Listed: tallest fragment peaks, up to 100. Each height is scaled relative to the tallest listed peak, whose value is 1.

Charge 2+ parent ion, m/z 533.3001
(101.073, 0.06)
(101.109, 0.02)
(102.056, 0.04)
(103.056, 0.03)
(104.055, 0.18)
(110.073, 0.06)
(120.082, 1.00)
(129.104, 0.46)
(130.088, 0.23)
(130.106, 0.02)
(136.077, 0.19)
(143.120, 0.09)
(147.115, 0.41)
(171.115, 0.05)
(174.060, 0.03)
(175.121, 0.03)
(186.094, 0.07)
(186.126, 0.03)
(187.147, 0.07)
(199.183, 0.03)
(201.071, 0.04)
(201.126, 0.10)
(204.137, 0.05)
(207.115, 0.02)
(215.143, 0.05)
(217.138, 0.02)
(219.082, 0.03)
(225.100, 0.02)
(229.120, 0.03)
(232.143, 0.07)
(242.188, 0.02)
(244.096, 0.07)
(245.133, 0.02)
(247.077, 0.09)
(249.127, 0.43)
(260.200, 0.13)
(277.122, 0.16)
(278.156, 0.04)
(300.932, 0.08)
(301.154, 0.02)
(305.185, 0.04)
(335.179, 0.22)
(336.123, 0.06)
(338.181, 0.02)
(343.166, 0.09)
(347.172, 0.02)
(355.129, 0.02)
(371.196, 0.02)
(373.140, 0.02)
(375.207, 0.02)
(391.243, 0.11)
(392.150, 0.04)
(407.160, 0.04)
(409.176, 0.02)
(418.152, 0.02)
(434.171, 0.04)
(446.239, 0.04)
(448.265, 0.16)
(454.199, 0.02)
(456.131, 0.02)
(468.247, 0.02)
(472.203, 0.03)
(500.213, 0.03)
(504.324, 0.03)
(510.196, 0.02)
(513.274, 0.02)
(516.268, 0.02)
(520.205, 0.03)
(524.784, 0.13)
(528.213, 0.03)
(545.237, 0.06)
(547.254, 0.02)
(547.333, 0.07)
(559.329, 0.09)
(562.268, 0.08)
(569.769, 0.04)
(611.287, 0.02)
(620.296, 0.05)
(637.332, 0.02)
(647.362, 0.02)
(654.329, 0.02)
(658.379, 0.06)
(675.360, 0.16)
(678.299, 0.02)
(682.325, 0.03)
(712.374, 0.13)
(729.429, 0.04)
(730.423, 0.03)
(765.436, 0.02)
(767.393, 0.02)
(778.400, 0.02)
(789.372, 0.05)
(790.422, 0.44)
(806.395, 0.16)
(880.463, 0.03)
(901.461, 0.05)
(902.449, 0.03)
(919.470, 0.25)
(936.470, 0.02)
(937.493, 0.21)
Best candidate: KGDNFIMLK
Est. probability: 99%
Modified residues: none
Theoretical neutral mass: 1064.5689 Da
Precursor mass error: +15.7 ppm
Explained intensity: 49%
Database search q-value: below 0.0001
Measured neutral mass: 1064.586 Da
Order taken from the database: N4-F5
Fragment ions: 101.109 a_1, 104.055 imm(M), 120.082 imm(F), 129.104 y_1-H2O, 130.088 y_1-NH3, 130.106 y_1-H2O isotope, 147.115 y_1, 186.126 b_2, 242.188 y_2-H2O, 260.200 y_2, 301.154 b_3, 338.181 b_6²⁺, 375.207 int(NFI), 391.243 y_3, 434.171 int(GDNF), 504.324 y_4, 524.784 p-NH3²⁺, 545.237 b_5-NH3, 562.268 b_5, 647.362 a_6, 675.360 b_6, 765.436 y_6, 778.400 a_7, 789.372 b_7-NH3, 806.395 b_7, 880.463 y_7, 901.461 b_8-H2O, 902.449 b_8-NH3, 919.470 b_8, 937.493 y_8
Looks chimeric with: FEDQVIGMK/2 at m/z 533.77, with 277.122 b_2, 278.156 y_2, 335.179 y_3, 392.150 b_3, 448.265 y_4, 520.205 b_4, 547.333 y_5, 790.422 y_7

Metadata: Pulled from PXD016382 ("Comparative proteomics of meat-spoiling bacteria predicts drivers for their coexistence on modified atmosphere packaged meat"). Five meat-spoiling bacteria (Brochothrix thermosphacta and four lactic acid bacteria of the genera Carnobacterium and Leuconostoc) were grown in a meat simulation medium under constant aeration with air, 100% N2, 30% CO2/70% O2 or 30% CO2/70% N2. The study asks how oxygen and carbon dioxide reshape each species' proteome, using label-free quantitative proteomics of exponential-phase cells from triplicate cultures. Conditions of this sample: material: bacterial cells; medium: meat simulation medium; time: exponential growth phase. Peptides were generated by digestion with trypsin. Acquisition: HCD on Q Exactive HF-X.